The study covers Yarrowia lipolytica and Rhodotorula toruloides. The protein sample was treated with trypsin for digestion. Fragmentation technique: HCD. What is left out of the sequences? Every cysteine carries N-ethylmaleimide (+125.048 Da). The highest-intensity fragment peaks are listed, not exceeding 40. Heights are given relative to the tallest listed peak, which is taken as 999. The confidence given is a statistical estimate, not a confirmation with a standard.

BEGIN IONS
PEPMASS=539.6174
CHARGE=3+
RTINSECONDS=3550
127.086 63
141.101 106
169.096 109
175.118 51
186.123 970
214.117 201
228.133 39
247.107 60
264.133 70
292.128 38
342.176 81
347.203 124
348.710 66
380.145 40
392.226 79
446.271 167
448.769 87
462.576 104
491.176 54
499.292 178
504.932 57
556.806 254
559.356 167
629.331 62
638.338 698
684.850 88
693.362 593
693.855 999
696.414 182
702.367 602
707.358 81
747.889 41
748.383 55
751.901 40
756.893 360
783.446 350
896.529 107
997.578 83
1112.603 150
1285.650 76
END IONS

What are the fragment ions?
175.12 y1 +R; 347.20 y3 +TA; 446.27 y4 +V; 559.36 y5 +L; 696.41 y6 +H; 348.71 y6(2+); 783.45 y7 +S; 392.23 y7(2+); 896.53 y8 +L; 448.77 y8(2+); 997.58 y9 +T; 499.29 y9(2+); 1112.60 y10 +D; 556.81 y10(2+); 638.34 y11(2+) +Y; 702.37 y12(2+) +Q; 751.90 y13(2+) +V; 214.12 b2 +NV; 342.18 b3 +Q; 629.33 y11-H2O(2+); 693.36 y12-H2O(2+); 693.86 y12-NH3(2+); 186.12 a2; 228.13 VQ internal; 264.13 QY-CO internal; 292.13 QY internal; 380.15 YDT internal

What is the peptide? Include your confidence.
NVQYDTLSHLVTAR - 99%

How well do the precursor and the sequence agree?
Expected m/z 539.6179; deviation -0.9 ppm.